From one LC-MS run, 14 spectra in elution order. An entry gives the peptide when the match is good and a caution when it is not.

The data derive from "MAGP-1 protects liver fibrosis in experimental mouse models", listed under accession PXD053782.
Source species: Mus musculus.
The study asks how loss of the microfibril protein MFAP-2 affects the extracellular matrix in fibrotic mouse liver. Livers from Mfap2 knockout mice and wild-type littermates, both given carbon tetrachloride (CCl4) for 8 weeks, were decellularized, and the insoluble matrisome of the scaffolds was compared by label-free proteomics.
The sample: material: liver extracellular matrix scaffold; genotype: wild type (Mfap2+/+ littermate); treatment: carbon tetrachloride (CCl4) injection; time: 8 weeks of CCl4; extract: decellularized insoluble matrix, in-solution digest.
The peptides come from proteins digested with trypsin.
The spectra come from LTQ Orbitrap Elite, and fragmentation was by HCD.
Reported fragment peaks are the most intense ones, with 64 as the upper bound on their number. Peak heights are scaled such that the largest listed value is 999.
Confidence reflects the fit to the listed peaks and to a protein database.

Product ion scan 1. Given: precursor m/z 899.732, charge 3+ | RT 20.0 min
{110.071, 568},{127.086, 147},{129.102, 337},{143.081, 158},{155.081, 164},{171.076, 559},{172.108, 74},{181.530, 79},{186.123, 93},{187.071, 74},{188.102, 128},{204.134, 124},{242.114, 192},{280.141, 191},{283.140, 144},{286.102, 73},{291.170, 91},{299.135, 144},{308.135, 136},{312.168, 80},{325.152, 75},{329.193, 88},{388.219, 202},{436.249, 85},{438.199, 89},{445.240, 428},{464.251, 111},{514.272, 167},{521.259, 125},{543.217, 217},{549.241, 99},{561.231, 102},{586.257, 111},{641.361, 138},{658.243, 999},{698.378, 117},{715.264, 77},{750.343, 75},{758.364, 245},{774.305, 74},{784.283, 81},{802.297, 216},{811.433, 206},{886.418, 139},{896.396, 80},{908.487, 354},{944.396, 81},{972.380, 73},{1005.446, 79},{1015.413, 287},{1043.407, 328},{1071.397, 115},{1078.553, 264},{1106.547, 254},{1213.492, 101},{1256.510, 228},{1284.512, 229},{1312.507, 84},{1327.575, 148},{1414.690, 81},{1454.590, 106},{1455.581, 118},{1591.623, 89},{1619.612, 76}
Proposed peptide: unidentified

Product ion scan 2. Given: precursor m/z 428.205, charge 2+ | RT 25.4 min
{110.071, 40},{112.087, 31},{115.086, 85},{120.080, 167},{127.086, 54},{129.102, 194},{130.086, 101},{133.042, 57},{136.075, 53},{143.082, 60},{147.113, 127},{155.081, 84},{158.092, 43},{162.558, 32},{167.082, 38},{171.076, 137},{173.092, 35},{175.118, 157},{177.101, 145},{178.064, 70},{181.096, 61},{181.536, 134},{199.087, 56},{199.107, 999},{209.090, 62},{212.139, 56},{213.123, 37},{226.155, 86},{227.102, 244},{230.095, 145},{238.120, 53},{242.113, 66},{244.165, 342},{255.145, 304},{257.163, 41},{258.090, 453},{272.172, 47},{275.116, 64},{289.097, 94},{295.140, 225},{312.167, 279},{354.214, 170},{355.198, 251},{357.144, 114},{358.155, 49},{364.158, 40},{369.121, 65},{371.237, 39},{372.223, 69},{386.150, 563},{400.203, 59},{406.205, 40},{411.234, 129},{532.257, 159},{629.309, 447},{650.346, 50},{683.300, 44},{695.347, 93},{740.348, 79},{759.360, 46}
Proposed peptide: unknown

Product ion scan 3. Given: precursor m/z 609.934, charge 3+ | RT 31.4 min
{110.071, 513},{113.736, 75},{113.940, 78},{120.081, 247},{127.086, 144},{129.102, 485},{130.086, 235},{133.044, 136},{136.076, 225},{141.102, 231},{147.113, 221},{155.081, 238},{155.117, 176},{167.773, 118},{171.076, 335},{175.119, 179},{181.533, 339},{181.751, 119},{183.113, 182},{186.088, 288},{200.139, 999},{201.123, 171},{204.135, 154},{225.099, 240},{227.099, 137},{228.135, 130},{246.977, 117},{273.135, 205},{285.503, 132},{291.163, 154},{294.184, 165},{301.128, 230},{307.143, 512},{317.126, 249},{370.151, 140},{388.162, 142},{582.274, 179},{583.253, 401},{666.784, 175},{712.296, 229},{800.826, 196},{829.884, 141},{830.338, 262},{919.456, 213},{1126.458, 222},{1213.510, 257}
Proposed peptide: NIYSHSGEDIEFEC[+57.0215]K [0.99]
Peak identities:
110.071	immonium H
120.081	immonium F
129.102	y1-18
130.086	y1-17
133.044	immonium C(cam)
136.076	immonium Y
147.113	y1
200.139	a2
225.099	internal-SH
228.135	b2
307.143	y2
370.151	internal-YSH-18
388.162	internal-YSH
583.253	y4
666.784	y11-18(2+)
712.296	y5
800.826	y13(2+)
1126.458	y9
1213.510	y10

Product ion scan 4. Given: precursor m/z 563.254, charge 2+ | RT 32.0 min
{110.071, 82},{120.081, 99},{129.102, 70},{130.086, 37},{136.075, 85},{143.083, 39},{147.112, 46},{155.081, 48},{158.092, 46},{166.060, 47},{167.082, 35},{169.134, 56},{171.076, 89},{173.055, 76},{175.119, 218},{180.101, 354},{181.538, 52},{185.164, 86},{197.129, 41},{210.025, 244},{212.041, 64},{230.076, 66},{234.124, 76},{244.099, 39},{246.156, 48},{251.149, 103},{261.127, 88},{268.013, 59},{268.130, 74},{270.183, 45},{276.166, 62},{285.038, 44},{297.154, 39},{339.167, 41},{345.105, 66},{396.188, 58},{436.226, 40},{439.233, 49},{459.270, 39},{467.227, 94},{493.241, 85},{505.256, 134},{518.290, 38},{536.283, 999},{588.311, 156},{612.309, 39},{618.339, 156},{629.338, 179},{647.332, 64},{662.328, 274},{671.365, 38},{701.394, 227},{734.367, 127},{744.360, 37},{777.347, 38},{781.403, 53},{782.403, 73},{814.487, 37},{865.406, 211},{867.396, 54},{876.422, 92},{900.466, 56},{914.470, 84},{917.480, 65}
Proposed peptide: DGGDYLC[+57.0215]VAR [0.90]
Peak identities:
136.075	immonium Y
158.092	y1-17
173.055	b2
175.119	y1
230.076	b3
246.156	y2
345.105	b4
505.256	y4
618.339	y5
781.403	y6

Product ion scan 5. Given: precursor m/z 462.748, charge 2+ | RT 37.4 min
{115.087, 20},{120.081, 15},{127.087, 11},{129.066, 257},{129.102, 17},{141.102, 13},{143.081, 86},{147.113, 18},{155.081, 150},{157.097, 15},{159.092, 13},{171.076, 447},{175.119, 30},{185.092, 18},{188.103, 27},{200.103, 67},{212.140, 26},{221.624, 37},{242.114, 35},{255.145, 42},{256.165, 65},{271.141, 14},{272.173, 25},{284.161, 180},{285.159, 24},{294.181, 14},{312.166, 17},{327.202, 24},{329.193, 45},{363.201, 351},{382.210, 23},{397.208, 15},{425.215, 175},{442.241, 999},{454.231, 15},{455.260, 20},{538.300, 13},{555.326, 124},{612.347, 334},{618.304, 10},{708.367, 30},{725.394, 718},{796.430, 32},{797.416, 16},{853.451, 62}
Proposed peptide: AAGPATSPPR [0.95]
Peak identities:
115.087	a2
143.081	b2
175.119	y1
200.103	b3
255.145	y2-17
272.173	y2
363.201	y7(2+)
454.231	precursor-17(2+)
708.367	y7-17
725.394	y7
853.451	y9

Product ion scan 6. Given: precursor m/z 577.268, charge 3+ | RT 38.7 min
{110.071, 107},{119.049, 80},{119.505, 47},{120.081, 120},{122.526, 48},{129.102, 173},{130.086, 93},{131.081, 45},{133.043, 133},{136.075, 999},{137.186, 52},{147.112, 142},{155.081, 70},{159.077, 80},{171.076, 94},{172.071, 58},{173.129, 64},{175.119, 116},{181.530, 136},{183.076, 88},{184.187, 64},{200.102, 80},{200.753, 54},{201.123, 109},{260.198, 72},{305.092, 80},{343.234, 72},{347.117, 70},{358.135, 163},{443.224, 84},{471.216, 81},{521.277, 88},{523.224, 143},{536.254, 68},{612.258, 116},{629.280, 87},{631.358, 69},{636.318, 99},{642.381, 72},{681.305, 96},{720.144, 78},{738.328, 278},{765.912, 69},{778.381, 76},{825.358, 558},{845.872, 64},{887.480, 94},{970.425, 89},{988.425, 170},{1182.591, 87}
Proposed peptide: ASLNGADIYSGC[+57.0215]C[+57.0215]TLK [0.99]
Peak identities:
129.102	y1-18
130.086	y1-17
131.081	a2
133.043	immonium C(cam)
136.075	immonium Y
147.112	y1
159.077	b2
172.071	internal-NG
173.129	internal-SL-28
201.123	internal-SL
260.198	y2
305.092	internal-SGC[+57.0215]
343.234	y3-18
358.135	internal-NGAD
443.224	b5
521.277	y4
612.258	b7-17
629.280	b7
681.305	y5
738.328	y6
825.358	y7
970.425	y8-18
988.425	y8

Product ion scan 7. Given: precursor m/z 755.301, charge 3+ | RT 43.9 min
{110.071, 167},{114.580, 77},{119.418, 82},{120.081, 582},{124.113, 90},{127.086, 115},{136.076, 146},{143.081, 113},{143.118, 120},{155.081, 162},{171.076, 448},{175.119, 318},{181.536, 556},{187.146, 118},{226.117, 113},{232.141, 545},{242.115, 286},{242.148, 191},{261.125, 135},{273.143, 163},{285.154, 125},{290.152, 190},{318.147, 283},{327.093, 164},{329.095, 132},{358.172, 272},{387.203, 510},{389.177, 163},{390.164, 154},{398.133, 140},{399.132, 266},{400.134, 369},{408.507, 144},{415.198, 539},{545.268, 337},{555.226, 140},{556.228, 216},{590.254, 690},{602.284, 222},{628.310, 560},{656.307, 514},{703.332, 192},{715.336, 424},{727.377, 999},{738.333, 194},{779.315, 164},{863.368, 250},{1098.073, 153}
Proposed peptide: unidentified

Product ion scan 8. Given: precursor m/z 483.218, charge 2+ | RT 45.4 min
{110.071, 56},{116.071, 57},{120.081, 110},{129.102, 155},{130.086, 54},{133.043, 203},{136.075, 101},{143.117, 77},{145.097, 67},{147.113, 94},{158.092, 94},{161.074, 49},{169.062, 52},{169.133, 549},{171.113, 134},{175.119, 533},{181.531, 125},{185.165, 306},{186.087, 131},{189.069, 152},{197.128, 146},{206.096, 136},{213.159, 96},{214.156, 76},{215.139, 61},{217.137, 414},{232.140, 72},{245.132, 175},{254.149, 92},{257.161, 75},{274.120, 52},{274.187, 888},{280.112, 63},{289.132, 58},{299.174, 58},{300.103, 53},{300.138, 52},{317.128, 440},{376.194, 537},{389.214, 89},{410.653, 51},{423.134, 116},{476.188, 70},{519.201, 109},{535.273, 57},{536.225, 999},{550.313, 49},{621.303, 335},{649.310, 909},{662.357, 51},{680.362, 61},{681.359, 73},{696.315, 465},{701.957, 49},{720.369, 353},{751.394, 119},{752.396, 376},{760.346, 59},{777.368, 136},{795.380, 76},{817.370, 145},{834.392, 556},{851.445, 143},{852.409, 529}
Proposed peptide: MGQLC[+57.0215]GSGR [0.99]
Peak identities:
133.043	immonium C(cam)
158.092	y1-17
161.074	a2
175.119	y1
189.069	b2
232.140	y2
289.132	a3
299.174	internal-GQL
300.103	b3-17
317.128	b3
376.194	y4
519.201	y5-17
536.225	y5
649.310	y6
760.346	y7-17
777.368	y7
817.370	y8-17
834.392	y8
Further peaks fit a co-eluting peptide: LGVC[+57.0215]FDVR, 2+, precursor 483.25. Ions: b2 171.113, y2 274.187, y3 389.214, y5 696.315, y6 795.380, y7 852.409

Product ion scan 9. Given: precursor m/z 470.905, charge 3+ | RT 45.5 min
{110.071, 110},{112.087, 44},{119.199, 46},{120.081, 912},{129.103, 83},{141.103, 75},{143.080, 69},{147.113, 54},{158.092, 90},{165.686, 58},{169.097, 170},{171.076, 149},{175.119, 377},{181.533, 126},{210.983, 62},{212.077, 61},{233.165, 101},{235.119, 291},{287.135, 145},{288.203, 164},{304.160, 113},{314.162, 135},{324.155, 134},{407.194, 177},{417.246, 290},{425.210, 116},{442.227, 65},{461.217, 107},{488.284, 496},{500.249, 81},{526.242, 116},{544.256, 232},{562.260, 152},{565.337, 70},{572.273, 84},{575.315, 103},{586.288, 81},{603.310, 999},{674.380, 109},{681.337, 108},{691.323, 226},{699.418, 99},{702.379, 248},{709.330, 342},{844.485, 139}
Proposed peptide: HPPETFVDALER [0.99]
Peak identities:
110.071	immonium H
112.087	immonium R-17
120.081	immonium F
158.092	y1-17
175.119	y1
235.119	b2
287.135	y2-17
304.160	y2
314.162	b3-18
324.155	internal-PPE
417.246	y3
461.217	b4
488.284	y4
544.256	b5-18
562.260	b5
572.273	internal-PPETF
586.288	y5-17
603.310	y5
681.337	a6
691.323	b6-18
702.379	y6
709.330	b6

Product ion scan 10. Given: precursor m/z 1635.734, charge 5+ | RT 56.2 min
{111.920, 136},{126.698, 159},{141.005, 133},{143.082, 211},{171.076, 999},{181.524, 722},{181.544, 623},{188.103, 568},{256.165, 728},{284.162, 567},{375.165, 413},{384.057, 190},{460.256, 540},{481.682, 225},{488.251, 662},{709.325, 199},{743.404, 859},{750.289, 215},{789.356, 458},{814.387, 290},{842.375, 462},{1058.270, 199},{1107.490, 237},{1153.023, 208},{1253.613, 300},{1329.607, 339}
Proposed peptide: unidentified

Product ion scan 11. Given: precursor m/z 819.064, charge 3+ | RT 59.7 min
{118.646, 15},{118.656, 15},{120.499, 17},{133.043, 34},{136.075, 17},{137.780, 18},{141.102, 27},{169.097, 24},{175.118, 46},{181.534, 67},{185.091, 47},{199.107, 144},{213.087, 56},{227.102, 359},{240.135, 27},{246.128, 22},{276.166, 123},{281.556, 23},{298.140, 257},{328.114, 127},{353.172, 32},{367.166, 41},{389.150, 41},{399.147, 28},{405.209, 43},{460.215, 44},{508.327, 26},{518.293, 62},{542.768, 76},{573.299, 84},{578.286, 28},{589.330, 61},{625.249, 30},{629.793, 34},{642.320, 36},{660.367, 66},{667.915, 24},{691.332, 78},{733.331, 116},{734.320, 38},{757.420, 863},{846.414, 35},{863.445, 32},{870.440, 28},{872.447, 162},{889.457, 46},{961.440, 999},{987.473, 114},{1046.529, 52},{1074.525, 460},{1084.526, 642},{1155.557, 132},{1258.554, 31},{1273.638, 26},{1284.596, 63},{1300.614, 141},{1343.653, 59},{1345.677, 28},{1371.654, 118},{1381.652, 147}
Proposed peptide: SRSELC[+57.0215]LDLPEAPDDPAALETR [0.99]
Peak identities:
133.043	immonium C(cam)
141.102	internal-AP-28
169.097	internal-AP
175.118	y1
185.091	internal-PD-28
199.107	internal-PE-28
213.087	internal-PD
227.102	internal-PE
240.135	internal-PAA
276.166	y2
298.140	internal-PEA
328.114	internal-PDD
367.166	b6(2+)
389.150	internal-C[+57.0215]LD
405.209	y3
460.215	b4
518.293	y4
542.768	y10(2+)
573.299	b5
578.286	y11(2+)
589.330	y5
625.249	internal-PEAPDD
660.367	y6
691.332	y13(2+)
733.331	b6
757.420	y7
846.414	b7
872.447	y8
961.440	b8
987.473	y9
1046.529	a9
1074.525	b9
1084.526	y10
1155.557	y11
1284.596	y12
1300.614	b11
1343.653	a12
1371.654	b12
1381.652	y13

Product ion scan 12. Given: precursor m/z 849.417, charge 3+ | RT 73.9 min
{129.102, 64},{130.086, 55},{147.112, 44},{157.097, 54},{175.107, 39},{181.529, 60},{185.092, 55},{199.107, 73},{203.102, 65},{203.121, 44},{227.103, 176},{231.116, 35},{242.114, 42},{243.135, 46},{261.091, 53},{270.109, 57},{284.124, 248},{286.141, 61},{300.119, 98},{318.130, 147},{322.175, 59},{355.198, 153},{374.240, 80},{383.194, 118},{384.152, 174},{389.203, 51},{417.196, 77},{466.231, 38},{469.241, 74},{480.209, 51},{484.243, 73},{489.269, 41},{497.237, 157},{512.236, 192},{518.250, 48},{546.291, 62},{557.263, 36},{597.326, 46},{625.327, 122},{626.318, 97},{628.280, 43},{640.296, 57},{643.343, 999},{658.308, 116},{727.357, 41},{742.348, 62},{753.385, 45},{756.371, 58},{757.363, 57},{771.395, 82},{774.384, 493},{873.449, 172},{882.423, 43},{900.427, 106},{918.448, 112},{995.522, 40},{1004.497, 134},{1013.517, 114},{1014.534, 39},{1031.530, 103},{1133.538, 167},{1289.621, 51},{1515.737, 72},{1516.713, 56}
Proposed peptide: unassigned

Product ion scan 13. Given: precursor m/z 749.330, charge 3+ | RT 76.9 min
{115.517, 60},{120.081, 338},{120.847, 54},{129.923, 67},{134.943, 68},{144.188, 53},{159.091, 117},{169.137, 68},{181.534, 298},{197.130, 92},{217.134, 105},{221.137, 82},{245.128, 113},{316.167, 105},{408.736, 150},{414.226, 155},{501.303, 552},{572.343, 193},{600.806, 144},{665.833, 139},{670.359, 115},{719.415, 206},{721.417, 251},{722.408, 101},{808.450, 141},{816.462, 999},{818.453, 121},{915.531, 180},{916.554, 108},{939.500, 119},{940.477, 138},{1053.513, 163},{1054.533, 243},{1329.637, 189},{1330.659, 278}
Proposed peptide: unassigned

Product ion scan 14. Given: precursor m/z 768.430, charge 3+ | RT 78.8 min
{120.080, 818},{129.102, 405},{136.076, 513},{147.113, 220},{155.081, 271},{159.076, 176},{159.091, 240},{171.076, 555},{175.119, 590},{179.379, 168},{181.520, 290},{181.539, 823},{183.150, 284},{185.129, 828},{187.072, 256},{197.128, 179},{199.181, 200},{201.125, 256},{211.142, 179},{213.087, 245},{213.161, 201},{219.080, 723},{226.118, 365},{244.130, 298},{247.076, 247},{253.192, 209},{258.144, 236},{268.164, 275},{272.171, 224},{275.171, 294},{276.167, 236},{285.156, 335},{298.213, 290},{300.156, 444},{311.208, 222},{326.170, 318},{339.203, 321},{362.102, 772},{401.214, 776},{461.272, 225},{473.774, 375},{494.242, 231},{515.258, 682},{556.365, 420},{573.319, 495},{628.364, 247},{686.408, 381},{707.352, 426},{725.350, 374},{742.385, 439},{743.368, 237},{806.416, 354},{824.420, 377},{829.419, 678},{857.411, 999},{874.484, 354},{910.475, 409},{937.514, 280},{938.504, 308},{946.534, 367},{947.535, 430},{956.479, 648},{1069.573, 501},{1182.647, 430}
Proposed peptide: unknown